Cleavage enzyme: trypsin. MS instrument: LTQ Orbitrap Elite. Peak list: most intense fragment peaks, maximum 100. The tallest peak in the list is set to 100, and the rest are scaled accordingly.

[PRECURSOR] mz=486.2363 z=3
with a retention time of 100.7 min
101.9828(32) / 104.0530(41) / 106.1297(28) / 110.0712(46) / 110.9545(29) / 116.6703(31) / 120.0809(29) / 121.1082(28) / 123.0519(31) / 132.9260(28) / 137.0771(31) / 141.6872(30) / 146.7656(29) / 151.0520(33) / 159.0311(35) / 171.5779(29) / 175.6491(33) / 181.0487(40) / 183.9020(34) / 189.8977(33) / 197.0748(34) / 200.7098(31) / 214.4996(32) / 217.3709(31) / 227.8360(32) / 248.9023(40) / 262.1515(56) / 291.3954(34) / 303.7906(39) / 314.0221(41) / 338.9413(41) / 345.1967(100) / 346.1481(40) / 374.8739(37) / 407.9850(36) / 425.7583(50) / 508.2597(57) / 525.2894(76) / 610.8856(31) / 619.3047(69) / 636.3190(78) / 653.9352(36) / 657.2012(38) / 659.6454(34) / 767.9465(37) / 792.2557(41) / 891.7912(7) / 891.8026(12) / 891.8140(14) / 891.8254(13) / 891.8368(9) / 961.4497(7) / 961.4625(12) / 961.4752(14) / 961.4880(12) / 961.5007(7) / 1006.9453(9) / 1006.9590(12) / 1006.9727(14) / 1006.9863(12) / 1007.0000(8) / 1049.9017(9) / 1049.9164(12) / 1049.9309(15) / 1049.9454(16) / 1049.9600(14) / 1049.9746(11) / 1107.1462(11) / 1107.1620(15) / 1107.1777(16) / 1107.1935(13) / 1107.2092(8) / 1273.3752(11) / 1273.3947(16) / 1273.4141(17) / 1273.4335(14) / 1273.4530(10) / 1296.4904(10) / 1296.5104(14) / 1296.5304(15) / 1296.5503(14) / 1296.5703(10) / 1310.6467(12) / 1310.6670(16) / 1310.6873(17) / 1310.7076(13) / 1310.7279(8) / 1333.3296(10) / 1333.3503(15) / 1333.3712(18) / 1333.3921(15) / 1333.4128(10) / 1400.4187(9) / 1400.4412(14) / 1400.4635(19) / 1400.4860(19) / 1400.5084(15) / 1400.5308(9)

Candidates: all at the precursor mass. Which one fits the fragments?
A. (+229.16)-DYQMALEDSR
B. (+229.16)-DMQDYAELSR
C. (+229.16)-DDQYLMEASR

Candidate A.

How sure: 90%
Peak labels:
104.0530  imm(M)
262.1515  y2
345.1967  b1
508.2597  b2
619.3047  y5
636.3190  b3